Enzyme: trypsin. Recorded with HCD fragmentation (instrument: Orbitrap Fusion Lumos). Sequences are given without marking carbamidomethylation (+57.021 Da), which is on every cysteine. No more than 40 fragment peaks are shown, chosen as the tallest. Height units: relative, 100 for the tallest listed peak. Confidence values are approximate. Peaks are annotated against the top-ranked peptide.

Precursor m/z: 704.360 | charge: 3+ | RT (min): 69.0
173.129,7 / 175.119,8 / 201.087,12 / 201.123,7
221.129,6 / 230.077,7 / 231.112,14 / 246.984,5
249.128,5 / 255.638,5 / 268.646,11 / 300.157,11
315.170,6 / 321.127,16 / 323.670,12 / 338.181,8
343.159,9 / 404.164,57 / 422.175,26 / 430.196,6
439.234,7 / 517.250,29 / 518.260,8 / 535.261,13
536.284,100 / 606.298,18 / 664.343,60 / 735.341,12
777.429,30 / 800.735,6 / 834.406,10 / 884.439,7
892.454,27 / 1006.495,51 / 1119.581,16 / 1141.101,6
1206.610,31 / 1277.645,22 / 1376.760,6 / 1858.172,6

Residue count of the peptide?
18 residues in total.

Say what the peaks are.
| m/z | ion |
|---|---|
| 175.119 | y1 +R |
| 338.181 | y2 +Y |
| 439.234 | y3 +T |
| 536.284 | y4 +P |
| 268.646 | y4²⁺ |
| 664.343 | y5 +Q |
| 777.429 | y6 +I |
| 892.454 | y7 +D |
| 1006.495 | y8 +N |
| 1119.581 | y9 +L |
| 1206.610 | y10 +S |
| 1277.645 | y11 +A |
| 321.127 | b2 +(ac)-MF |
| 422.175 | b3 +T |
| 535.261 | b4 +L |
| 606.298 | b5 +A |
| 735.341 | b6 +E |
| 834.406 | b7 +V |
| 323.670 | y5-H2O²⁺ |
| 404.164 | b3-H2O |
| 517.250 | b4-H2O |
| 173.129 | SL-CO internal |
| 201.087 | AE internal |
| 201.123 | SL internal |
| 230.077 | ND internal |
| 300.157 | AEV internal |
| 343.159 | LND internal |
| 430.196 | SLND internal |

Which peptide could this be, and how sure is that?
1) (ac)-MFTLAEVASLNDIQPTYR - 0.90

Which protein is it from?
Volume-regulated anion channel subunit LRRC8D (LRRC8D, Q7L1W4), residues 1 to 18.

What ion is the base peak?
For m/z 536.284, the assignment is y4: the last 4 residues (PTYR), charge 1+.

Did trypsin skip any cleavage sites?
None.

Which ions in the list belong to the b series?
b2, b3, b4, b5, b6 and b7.